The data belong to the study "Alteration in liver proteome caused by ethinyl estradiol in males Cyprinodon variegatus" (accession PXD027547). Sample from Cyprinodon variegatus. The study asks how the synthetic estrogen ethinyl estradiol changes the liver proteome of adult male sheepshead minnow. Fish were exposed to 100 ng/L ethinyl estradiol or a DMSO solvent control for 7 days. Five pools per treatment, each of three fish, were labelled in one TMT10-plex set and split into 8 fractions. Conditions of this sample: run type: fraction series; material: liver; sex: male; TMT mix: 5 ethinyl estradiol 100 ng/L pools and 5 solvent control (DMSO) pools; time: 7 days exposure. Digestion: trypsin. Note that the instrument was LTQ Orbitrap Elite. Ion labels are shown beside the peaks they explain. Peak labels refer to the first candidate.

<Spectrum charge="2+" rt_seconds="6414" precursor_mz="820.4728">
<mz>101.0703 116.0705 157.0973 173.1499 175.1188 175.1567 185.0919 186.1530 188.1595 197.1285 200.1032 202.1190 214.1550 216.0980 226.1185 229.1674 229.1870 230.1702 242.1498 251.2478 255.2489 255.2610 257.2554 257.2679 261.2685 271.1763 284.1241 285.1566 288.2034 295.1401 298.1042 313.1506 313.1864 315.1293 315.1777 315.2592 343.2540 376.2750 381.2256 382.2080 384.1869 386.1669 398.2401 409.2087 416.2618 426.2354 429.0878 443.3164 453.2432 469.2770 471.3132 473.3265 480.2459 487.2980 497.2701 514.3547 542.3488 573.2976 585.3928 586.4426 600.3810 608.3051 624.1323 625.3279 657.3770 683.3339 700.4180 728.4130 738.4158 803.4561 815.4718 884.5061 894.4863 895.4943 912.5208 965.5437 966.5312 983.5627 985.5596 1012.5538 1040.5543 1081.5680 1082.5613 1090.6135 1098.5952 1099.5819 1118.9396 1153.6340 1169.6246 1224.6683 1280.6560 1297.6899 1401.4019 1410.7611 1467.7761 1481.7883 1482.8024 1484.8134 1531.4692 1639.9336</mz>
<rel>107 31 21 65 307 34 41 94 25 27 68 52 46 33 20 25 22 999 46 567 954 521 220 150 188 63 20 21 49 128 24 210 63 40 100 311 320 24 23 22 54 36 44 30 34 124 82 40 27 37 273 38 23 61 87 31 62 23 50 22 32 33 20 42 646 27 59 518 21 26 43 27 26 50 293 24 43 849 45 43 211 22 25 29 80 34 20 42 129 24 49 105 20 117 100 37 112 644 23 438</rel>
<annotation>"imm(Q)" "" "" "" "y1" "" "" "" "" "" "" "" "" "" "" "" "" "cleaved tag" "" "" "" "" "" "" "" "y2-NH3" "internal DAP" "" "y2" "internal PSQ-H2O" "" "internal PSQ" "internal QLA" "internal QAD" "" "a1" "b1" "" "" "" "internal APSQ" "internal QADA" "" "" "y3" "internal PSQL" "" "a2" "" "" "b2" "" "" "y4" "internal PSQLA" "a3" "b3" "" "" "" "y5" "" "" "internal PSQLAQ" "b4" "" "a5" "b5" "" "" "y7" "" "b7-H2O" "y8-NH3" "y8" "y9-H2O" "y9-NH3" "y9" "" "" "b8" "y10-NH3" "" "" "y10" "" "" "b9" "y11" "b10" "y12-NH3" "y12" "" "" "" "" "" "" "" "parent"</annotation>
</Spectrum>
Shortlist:
- (tmt)-LQADAPSQLAQIR: confident, 99%
Mods: a TMT 6/10/11-plex tag on the N-terminus | Theoretical neutral mass: 1638.9256 Da | Explained intensity: 58% | Backbone bonds with an ion: 11 of 12 | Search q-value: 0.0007 | Species: Cyprinodon variegatus | Measured neutral mass: 1638.931 Da | Residues whose order the peaks leave open: S7-Q8